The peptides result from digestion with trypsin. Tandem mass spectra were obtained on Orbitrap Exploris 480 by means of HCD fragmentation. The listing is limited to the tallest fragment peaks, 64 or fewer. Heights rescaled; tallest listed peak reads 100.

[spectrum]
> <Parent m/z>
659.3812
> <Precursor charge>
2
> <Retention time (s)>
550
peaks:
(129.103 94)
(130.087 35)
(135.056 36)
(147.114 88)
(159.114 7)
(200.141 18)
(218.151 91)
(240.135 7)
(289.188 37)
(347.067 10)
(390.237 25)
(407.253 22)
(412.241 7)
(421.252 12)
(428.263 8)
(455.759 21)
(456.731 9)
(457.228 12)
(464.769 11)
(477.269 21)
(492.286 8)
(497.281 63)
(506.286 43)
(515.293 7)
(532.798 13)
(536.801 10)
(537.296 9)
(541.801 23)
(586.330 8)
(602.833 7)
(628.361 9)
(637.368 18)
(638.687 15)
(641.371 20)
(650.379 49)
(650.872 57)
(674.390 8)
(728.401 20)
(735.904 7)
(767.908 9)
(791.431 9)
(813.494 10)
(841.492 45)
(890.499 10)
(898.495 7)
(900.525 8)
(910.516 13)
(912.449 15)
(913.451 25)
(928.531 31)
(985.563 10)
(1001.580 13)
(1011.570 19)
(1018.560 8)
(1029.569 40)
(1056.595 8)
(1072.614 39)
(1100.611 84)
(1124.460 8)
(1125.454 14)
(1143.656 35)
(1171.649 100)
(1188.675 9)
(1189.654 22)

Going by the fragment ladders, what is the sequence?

The precursor sits at m/z 659.3812 with charge 2+, so the neutral mass is 1316.748 Da.

y ions, from the C-terminus, starting at water plus a proton (19.018):
y1 147.114: +128.096 = K
y2 218.151: +71.037 = A
y3 289.188: +71.037 = A
y4 390.237: +101.049 = T
y5 477.269: +87.032 = S
y ion 791.431: +314.162 = tentatively K + W, order unknown
y ion 890.499: +99.068 = V
What is left from the last y ion to MH+: 427.26 = a stretch that the mass alone does not identify

b series (read from the N-terminus; start 1.007, a proton):
b ion 428.263: +427.256 = a stretch that the mass alone does not identify
b ion 641.371: +213.108 = tentatively G + R, or N + V, order unknown
b ion 728.401: +87.030 = S
b ion 841.492: +113.091 = L/I
b ion 928.531: +87.039 = S
b ion 1029.569: +101.038 = T
b ion 1100.611: +71.042 = A
b ion 1171.649: +71.038 = A
The last b ion falls 128.10 short of MH+ minus water, which corresponds to K

Across the two ladders, b 641.371 to the complement of y 791.431: 114.04 = N

The steps fix [gap 427.256]VNSLSTAAK, where a mass stands for residues that they leave open. Any L could be I.

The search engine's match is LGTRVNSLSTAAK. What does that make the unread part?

427.256 = LGTR (calculated 427.254)
Its calculated mass is 1316.741 Da, and the precursor gives 1316.748.

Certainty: 99%
Assigned peaks: 1171.65 is b12 | 129.10 is y1-H2O | 218.15 is y2 | 147.11 is y1 | 1100.61 is b11 | 650.87 is parent-NH3²⁺ | 650.38 is parent-H2O²⁺ | 841.49 is b8 | 506.29 is b10-H2O²⁺ | 1029.57 is b10 | 1072.61 is a11 | 289.19 is y3 | 1143.66 is a12 | 130.09 is y1-NH3 | 928.53 is b9 | 390.24 is y4 | 541.80 is b11-H2O²⁺ | 477.27 is y5 | 455.76 is b9-H2O²⁺ | 641.37 is b6 | 728.40 is b7 | 1011.57 is b10-H2O | 200.14 is y2-H2O | 1001.58 is a10 | 910.52 is b9-H2O | 421.25 is b8²⁺ | 464.77 is b9²⁺ | 890.50 is y9 | 813.49 is a8 | 791.43 is y8 | 900.53 is a9 | 428.26 is b4 | 586.33 is b12²⁺ | 412.24 is b8-H2O²⁺ | 515.29 is b10²⁺ | 602.83 is y12²⁺